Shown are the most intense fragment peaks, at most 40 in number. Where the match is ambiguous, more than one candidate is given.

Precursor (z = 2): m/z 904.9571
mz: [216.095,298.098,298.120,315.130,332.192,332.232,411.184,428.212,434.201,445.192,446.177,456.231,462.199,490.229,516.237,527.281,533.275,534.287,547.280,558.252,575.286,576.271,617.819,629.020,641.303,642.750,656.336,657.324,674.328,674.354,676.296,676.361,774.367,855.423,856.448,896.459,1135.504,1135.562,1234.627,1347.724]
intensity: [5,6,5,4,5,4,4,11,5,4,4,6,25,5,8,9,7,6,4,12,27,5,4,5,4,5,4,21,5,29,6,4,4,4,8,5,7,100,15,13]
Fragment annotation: y5 at 534.29; y10 at 1135.56; y11 +V at 1234.63; y11^2+ at 617.82; y12 +L at 1347.72; b3 +NEA at 315.13; b4 +F at 462.20; b5 +L at 575.29; b6 +V at 674.35; b3-NH3 at 298.10; b5-NH3 at 558.25; b6-H2O at 656.34; b6-NH3 at 657.32; a2 at 216.10; a4 at 434.20
Potential peptides: {"NEAFLVPEFLDTAQSK": "high, 90%"}
Molecular formula: C82H125N19O27 | Mass error: +0.2 ppm | Intensity explained: 66% | Cleavages seen: 5 of 15 | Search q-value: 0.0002 | Taxon: Mus musculus | Measured neutral mass: 1807.900 Da | Order not shown by the fragments: N1-A3, P7-D11, T12-K16

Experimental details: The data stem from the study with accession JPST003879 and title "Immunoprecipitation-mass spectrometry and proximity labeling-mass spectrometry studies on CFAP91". Material from Mus musculus was analysed. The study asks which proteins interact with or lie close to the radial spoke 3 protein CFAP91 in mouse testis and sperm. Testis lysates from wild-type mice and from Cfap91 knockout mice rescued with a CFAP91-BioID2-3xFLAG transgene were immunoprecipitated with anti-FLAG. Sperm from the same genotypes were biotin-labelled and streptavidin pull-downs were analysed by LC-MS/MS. The sample: method: nanoLC-MS/MS, timsTOF Pro. Digested with trypsin.